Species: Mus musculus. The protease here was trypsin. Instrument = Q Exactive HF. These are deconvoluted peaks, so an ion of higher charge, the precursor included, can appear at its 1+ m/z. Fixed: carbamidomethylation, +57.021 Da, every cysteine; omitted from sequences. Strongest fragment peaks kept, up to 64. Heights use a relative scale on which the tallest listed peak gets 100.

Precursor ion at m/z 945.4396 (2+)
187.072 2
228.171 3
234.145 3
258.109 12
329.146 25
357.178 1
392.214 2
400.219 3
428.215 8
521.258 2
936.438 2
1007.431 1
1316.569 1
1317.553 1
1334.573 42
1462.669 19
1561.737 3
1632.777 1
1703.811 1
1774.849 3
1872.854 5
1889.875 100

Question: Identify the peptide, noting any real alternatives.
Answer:
* DAAAVKPTENNEEESASK (prob. 99%)

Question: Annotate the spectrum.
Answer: 234.145 [y2] | 392.214 [y4] | 521.258 [y5] | 1007.431 [y9] | 1334.573 [y12] | 1462.669 [y13] | 1561.737 [y14] | 1632.777 [y15] | 1703.811 [y16] | 1774.849 [y17] | 187.072 [b2] | 258.109 [b3] | 329.146 [b4] | 428.215 [b5] | 1316.569 [y12-18] | 1317.553 [y12-17] | 400.219 [a5] | 936.438 [prec-18(2+)] | 1889.875 [prec] | 228.171 [VK internal]

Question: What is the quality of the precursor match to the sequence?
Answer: From the calculated m/z, 945.4398, an error of -0.2 ppm follows.